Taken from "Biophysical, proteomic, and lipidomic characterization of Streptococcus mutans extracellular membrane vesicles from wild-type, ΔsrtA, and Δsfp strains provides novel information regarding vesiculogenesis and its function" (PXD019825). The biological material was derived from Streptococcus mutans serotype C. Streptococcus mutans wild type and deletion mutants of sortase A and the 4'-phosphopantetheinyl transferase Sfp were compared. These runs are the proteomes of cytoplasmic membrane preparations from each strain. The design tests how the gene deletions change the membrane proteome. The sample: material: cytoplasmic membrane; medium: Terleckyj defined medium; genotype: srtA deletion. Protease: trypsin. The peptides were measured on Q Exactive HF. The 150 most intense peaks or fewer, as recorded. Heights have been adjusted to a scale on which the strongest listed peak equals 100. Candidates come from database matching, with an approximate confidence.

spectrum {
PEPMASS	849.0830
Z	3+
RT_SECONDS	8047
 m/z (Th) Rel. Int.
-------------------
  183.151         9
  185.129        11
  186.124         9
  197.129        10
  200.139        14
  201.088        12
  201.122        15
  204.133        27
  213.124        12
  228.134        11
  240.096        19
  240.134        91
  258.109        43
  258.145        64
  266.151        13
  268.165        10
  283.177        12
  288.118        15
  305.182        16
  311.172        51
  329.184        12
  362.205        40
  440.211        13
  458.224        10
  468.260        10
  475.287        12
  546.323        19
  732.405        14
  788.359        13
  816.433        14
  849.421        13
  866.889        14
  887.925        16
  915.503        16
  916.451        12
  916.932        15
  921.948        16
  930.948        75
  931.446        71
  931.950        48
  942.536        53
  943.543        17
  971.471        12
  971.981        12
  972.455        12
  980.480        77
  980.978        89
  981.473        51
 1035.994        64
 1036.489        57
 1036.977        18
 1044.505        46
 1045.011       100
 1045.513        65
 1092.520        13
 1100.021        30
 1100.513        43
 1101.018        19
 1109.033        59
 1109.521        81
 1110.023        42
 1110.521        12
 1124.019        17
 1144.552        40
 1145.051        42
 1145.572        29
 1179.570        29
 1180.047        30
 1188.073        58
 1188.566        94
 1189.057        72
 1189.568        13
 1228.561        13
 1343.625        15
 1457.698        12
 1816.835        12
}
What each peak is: 1045.011 y19^2 isotope, 1188.566 y22^2 isotope, 240.134 b3-H2O, 980.978 y18^2 isotope, 1109.521 y10, 980.480 y18^2, 930.948 y17^2, 931.446 y17^2 isotope, 1045.513 y19^2 2nd isotope, 258.145 b3, 1035.994 y19-NH3^2, 1109.033 y20^2, 1188.073 y22^2, 1036.489 y19-NH3^2 isotope, 942.536 y9, 311.172 b4-H2O, 981.473 y18^2 2nd isotope, 931.950 y17^2 2nd isotope, 1044.505 y19^2, 258.109 internal EQ, 1145.051 y21^2 isotope, 362.205 y4, 1144.552 y21^2, 1100.021 y20-H2O^2, 1179.570 y22-NH3^2, 204.133 y2, 546.323 y6, 240.096 internal EQ-H2O, 943.543 y9 isotope, 921.948 y17-H2O^2, 305.182 y3, 288.118 internal SAE, 1343.625 y12, 201.122 internal LS, 732.405 y7, 200.139 internal QV-CO, 1092.520 y10-NH3, 440.211 b5-H2O, 1110.521 y10 isotope, 329.184 b4, 971.981 y18-H2O^2 isotope, 972.455 b10-H2O, 201.088 internal AE, 475.287 y5, 971.471 y18-H2O^2, 185.129 internal IA, 228.134 internal QV, 458.224 b5, 468.260 internal PIWA, 186.124 y2-H2O
What it could be:
1. GLSAEQVSSMVIAYEPIWAIGTGK with a calcium ion in place of two protons (+37.947 Da); the site is not settled	good